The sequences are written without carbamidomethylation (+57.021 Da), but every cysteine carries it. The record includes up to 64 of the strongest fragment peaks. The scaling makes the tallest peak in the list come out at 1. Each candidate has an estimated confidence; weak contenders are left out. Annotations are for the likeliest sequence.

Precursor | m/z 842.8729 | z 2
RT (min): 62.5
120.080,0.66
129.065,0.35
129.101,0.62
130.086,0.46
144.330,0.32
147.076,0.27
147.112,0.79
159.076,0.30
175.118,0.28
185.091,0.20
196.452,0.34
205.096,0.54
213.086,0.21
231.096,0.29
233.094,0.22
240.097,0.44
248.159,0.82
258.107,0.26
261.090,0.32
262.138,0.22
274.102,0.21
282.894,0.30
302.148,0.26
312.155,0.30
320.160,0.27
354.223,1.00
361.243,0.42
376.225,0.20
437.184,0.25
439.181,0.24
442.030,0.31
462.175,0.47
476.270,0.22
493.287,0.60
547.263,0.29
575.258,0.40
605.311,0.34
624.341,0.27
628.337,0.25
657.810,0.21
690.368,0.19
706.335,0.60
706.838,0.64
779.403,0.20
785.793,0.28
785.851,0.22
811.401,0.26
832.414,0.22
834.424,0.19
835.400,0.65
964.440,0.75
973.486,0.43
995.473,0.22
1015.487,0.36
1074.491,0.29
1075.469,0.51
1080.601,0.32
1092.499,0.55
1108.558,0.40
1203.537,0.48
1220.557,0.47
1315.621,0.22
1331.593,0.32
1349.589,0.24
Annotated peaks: 147.112 [y1 +K]; 248.159 [y2 +T]; 361.243 [y3 +I]; 476.270 [y4 +D]; 605.311 [y5 +E]; 835.400 [y7 +TE]; 964.440 [y8 +E]; 1092.499 [y9 +Q]; 1220.557 [y10 +Q]; 1349.589 [y11 +E]; 205.096 [b2 +FG]; 129.101 [y1-H2O]; 130.086 [y1-NH3]; 1074.491 [y9-H2O]; 1075.469 [y9-NH3]; 1203.537 [y10-NH3]; 1331.593 [y11-H2O]; 120.080 [imm F]
Top candidate: FGMEQQETEEDITK, near certain, 99%
Modified residues: none
Mass error: +0.9 ppm
Cleavages seen: 11 of 13
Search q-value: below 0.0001
Species: Sparus aurata
Order not fixed by the main ion series: F1-G2, T8-E9

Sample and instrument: Taxonomy: Sparus aurata. Protein cleavage by trypsin. Tandem mass spectra were obtained on Q Exactive.